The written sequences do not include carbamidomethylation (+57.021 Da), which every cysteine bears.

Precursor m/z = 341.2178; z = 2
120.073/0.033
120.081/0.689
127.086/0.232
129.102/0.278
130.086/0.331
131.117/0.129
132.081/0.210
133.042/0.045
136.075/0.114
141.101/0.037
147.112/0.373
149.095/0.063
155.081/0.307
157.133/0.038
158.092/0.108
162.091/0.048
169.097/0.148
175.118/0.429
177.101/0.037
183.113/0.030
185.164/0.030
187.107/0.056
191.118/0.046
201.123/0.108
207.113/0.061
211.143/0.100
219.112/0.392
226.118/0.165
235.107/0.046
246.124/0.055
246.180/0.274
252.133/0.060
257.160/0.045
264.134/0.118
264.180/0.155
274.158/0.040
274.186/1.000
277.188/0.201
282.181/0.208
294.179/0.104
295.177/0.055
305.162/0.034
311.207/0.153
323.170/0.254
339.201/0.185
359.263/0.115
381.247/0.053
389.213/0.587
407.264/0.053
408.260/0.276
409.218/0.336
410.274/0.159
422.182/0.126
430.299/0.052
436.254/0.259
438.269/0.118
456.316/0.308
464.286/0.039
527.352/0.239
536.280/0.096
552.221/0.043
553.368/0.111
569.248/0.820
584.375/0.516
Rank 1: PGPALVK
ID confidence: 99%
Mods: none; Error: -1.6 ppm; Matched intensity: 37%; Bonds covered: 6 of 6; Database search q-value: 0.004; Measured neutral mass: 680.421 Da
Fragment assignments: 127.086 [a2], 129.102 [y1-H2O], 130.086 [y1-NH3], 147.112 [y1], 155.081 [b2], 226.118 [internal GPA], 246.180 [y2], 252.133 [b3], 264.180 [y5^2], 282.181 [internal PAL], 295.177 [a4], 305.162 [b4-H2O], 323.170 [b4], 339.201 [internal GPAL], 359.263 [y3], 381.247 [internal PALV], 408.260 [a5], 430.299 [y4], 436.254 [b5], 527.352 [y5], 584.375 [y6]

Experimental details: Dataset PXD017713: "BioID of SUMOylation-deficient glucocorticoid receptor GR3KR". Material from Homo sapiens was analysed. Experimental condition: strain: Flp-In 293 T-REx; material: cells; genotype: BirA*-GR3KR SUMOylation-deficient glucocorticoid receptor (K277,293,703R), tetracycline-inducible; treatment: dexamethasone; time: 6 h; extract: Strep-Tactin biotin pull-down. Proteolytic enzyme: trypsin. Which instrument and fragmentation? LTQ Orbitrap Elite and HCD.